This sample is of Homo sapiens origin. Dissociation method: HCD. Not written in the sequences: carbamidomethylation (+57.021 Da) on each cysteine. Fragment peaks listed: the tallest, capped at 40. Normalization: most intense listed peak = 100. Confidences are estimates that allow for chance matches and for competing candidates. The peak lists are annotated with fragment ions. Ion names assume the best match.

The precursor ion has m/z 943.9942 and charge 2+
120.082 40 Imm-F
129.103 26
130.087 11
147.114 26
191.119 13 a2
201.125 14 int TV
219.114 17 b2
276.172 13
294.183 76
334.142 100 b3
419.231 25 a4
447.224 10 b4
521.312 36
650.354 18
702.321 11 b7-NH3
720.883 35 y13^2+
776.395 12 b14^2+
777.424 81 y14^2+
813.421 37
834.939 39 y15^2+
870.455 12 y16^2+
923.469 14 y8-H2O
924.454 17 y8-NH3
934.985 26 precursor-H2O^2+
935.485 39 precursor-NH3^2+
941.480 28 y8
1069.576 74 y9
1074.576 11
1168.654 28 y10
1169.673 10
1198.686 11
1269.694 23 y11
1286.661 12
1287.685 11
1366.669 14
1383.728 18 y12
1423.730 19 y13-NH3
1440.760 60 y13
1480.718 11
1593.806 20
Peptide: FADIGNTVKKQYEGGIF, very high, 99%
Modifications: none | Formula: C87H131N21O26 | Precursor error: +8.7 ppm | Bonds covered: 10 of 16 | Protein's organism: Homo sapiens | Precursor neutral mass: 1885.974 Da